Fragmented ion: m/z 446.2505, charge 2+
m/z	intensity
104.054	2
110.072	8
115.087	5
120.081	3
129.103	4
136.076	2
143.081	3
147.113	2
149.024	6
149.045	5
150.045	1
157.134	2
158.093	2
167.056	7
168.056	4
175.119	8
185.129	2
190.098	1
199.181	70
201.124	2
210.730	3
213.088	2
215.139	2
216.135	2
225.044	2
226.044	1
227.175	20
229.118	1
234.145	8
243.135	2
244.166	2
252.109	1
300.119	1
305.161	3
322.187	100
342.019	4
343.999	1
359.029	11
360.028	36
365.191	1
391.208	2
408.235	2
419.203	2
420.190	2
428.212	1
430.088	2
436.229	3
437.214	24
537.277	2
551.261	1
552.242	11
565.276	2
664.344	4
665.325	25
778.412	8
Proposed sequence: LLIDN[Deamidated]FR
Confidence in the match: 99%
Other possibilities: none in contention
PTMs: deamidation on N5
Calculated mass: 890.4862 Da
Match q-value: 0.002
Protein match: Glucose-6-phosphate 1-dehydrogenase (zwf, P54547)
Position in protein: 323-329
Neutral mass: 890.486 Da
Peak annotations: immonium F 120.08; y1-NH3 158.09; y1 175.12; a2 199.18; internal-ID-CO 201.12; b2 227.18; internal-ID 229.12; y2-NH3 305.16; y2 322.19; y3-H2O 419.20; y3-NH3 420.19; y3 437.21; y4 552.24; y5 665.33; y6 778.41

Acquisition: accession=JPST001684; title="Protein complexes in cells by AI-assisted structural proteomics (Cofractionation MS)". The sample comes from Bacillus subtilis subsp. subtilis str. 168. Sample conditions: strain: 168. Proteolysis: trypsin. Instrument for these spectra: Q Exactive.